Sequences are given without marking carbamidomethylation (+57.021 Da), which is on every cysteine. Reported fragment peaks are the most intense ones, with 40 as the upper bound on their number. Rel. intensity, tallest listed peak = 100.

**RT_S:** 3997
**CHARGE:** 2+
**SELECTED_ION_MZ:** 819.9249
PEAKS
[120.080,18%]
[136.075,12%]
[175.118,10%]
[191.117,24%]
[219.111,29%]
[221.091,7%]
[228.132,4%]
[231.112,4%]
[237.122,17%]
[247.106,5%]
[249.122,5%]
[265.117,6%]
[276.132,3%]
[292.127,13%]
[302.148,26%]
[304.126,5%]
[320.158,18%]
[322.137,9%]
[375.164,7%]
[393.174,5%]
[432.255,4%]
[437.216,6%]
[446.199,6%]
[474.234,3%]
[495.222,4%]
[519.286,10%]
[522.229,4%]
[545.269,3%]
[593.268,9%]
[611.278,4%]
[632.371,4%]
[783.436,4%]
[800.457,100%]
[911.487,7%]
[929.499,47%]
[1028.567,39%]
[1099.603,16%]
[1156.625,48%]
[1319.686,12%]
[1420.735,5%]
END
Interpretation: AFTYGAVEPALSGTVR - very high, 99%
Chemical formula: C74H115N19O23; Theoretical neutral mass: 1637.8413 Da; Share of listed intensity explained: 94%; Backbone bonds with an ion: 11 of 15; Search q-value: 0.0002; From protein: Nucleotide-binding protein NITMOv2_0611 (NITMOv2_0611, A0A0K2G8W6); Species: Nitrospira moscoviensis; Observed mass: 1637.835 Da
Ion assignments: immonium F (120.080) | immonium Y (136.075) | y1 (175.118) | a2 (191.117) | b2 (219.111) | YG internal (221.091) | GAV internal (228.132) | FT-H2O internal (231.112) | TY-CO internal (237.122) | TY-H2O internal (247.106) | FT internal (249.122) | TY internal (265.117) | YGA internal (292.127) | b3-H2O (302.148) | TYG-H2O internal (304.126) | b3 (320.158) | TYG internal (322.137) | TYGA internal (393.174) | y4 (432.255) | y5 (519.286) | b5-H2O (522.229) | b6-H2O (593.268) | b6 (611.278) | y6 (632.371) | y8-NH3 (783.436) | y8 (800.457) | y9-H2O (911.487) | y9 (929.499) | y10 (1028.567) | y11 (1099.603) | y12 (1156.625) | y13 (1319.686) | y14 (1420.735)

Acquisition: Organism: Nitrospira moscoviensis. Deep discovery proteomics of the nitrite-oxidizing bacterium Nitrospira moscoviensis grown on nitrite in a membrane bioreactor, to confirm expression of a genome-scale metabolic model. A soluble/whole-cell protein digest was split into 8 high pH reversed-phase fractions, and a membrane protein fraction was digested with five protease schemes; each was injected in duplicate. Experimental condition: run type: fraction series; strain: M-1; genome: NZ_CP011801.1; material: cells; medium: NOB mineral salts medium with nitrite; setting: membrane bioreactor, steady state; extract: soluble protein fraction, high pH reversed-phase fractionated; fraction: high pH fraction 5. Peptides were generated by digestion with trypsin. Data acquired on Q Exactive.